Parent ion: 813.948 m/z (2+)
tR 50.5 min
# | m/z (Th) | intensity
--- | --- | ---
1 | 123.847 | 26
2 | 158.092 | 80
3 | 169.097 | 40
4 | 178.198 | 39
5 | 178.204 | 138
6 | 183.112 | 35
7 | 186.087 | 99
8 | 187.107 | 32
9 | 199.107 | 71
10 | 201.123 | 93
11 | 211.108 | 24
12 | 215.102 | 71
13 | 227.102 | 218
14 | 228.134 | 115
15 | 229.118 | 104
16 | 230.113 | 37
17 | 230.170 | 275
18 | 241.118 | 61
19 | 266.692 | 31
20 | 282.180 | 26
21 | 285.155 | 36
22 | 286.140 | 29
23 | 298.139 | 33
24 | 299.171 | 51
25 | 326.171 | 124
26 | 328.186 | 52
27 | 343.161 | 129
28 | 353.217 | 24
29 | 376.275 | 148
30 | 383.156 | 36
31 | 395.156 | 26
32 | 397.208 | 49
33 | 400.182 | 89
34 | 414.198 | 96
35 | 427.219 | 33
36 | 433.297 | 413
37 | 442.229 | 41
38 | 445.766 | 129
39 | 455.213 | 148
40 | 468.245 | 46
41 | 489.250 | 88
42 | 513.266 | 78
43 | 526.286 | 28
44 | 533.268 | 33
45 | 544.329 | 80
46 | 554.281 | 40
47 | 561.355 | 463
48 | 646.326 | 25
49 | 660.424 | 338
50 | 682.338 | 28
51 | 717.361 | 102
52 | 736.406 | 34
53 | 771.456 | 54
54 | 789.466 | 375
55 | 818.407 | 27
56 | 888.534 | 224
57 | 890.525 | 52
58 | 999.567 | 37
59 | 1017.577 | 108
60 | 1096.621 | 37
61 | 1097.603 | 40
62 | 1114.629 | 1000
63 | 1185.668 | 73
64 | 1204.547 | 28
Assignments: [(376.28, "y1"), (433.30, "y2"), (561.36, "y3"), (660.42, "y4"), (789.47, "y5"), (888.53, "y6"), (1017.58, "y7"), (1114.63, "y8"), (1185.67, "y9"), (215.10, "b2"), (328.19, "b3"), (442.23, "b4"), (513.27, "b5"), (544.33, "y3-NH3"), (771.46, "y5-H2O"), (999.57, "y7-H2O"), (1096.62, "y8-H2O"), (1097.60, "y8-NH3"), (187.11, "a2"), (158.09, "internal-NA-CO"), (169.10, "internal-AP"), (186.09, "internal-NA"), (199.11, "internal-PE-CO"), (201.12, "internal-DI-CO"), (227.10, "internal-PE"), (228.13, "internal-IN"), (229.12, "internal-DI"), (285.16, "internal-VQG"), (298.14, "internal-APE"), (299.17, "internal-INA"), (326.17, "internal-PEV"), (343.16, "internal-DIN"), (397.21, "internal-APEV"), (414.20, "internal-DINA"), (455.21, "internal-PEVE"), (554.28, "internal-PEVEV"), (682.34, "internal-PEVEVQ"), (230.17, "intact tag")]
Leading candidate: VDINAPEVEVQGK[TMT6plex]
Conf.: confident, 99%
Elemental formula: C68[13C]4H120N17[15N]O24 | Calculated monoisotopic mass: 1625.8827 Da | Protein: AHNAK nucleoprotein (Ahnak, E9Q616) | Position in protein: 3113-3125 | Residues the ladder does not order: V1-D2

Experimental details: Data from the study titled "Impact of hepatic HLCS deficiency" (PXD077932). Taxon: Mus musculus. Conditions of this sample: run type: fraction series; material: liver; genotype: Hlcs floxed; time: 24 h fasted; tmt mix: eGFP-injected control and iCre-injected Hlcs liver knockout; fraction: 10. Digestion enzyme: trypsin. Peptides were fragmented with HCD and the spectra were recorded on Orbitrap Fusion Lumos.